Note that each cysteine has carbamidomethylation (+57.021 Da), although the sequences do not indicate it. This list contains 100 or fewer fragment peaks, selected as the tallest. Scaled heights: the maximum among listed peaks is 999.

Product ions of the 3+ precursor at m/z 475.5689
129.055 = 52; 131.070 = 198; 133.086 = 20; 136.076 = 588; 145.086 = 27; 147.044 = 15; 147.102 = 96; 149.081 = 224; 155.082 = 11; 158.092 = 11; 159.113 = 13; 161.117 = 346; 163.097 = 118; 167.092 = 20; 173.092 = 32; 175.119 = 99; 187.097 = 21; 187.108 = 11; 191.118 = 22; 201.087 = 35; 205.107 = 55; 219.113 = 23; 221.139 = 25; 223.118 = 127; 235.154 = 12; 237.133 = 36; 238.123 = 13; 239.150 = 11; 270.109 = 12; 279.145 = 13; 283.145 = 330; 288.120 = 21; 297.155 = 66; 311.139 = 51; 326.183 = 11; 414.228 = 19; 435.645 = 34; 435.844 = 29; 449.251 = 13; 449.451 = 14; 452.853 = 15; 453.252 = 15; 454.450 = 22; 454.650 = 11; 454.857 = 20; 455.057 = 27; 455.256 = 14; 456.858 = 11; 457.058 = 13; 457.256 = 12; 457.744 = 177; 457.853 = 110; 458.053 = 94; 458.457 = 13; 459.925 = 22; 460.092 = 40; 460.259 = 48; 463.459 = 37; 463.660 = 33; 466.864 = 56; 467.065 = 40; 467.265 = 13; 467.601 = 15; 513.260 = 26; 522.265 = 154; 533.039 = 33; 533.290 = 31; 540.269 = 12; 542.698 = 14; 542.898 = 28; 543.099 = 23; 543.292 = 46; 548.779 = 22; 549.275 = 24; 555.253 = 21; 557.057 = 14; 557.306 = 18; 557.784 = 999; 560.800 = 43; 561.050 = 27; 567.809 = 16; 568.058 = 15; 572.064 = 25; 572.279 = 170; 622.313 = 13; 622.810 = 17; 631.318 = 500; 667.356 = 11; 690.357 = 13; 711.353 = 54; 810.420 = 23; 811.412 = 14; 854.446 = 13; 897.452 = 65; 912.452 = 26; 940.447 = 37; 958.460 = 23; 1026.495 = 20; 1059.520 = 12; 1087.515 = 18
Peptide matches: {"YFAESVRPGNER": "99%"}
Chemical formula: C62H93N19O20 | Calculated mass: 1423.6844 Da | Precursor error: +0.3 ppm | Bond coverage: 7 of 11 | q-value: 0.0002 | Observed mass: 1423.685 Da | Order taken from the database: V6-R7, P8-E11
Labelled peaks:
| m/z | ion |
|---|---|
| 136.076 | Y immonium |
| 155.082 | internal PG |
| 158.092 | y1-NH3 |
| 159.113 | internal SV-CO |
| 173.092 | internal AE-CO |
| 175.119 | y1 |
| 187.108 | internal SV |
| 191.118 | internal FA-CO |
| 201.087 | internal AE |
| 219.113 | internal FA |
| 270.109 | internal AES-H2O |
| 283.145 | a2 |
| 288.120 | internal AES |
| 311.139 | b2 |
| 414.228 | y7++ |
| 457.744 | y8++ |
| 513.260 | y9-H2O++ |
| 522.265 | y9++ |
| 548.779 | y10-H2O++ |
| 549.275 | y10-NH3++ |
| 555.253 | y5-NH3 |
| 557.784 | y10++ |
| 572.279 | y5 |
| 622.313 | y11-H2O++ |
| 622.810 | y11-NH3++ |
| 631.318 | y11++ |
| 711.353 | y6-NH3 |
| 810.420 | y7-NH3 |
| 897.452 | y8-NH3 |
| 1026.495 | y9-NH3 |

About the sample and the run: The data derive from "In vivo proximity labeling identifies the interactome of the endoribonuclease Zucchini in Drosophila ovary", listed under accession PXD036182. The sample derives from Drosophila melanogaster. Sample conditions: material: ovary; extract: streptavidin-enriched biotinylated peptides. Protease for the digest: trypsin. Recorded with HCD fragmentation (instrument: Orbitrap Eclipse).